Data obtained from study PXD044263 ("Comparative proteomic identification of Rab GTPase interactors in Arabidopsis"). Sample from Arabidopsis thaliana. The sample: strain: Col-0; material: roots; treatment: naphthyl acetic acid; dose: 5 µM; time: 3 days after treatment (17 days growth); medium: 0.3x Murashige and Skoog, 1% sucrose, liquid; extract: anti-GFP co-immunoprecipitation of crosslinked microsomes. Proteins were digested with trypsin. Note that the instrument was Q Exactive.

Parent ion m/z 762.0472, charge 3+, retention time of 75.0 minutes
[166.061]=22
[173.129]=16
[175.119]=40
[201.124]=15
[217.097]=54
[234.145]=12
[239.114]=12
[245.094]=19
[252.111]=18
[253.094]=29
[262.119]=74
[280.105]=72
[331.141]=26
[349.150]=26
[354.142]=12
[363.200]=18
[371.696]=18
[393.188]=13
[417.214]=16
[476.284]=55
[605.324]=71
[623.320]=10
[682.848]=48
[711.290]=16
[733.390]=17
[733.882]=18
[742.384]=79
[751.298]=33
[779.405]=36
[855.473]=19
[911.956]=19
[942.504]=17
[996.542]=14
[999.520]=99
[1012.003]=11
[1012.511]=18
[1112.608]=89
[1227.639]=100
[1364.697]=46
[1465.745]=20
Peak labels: internal-SL-CO 173.129, y1 175.119, internal-SL 201.124, internal-TH 239.114, b2-NH3 245.094, internal-HD 253.094, b2 262.119, b3-H2O 331.141, b3 349.150, internal-THD 354.142, y3 363.200, y6²⁺ 371.696, y4 476.284, y5 605.324, y12²⁺ 682.848, y6 742.384, y7 855.473, y16²⁺ 911.956, y8 942.504, y9 999.520, y18²⁺ 1012.003, y18²⁺ isotope 1012.511, y10 1112.608, y11 1227.639, y12 1364.697, y13 1465.745
Call: FNSLDELTHDLGSLHELSTR
Certainty: almost certain, 99%
Close rivals: n/a
PTMs: none; Calculated mass: 2283.1131 Da; Explained intensity: 74%; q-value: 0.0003; Order not shown by the fragments: F1-N2, D5-L7, S18-T19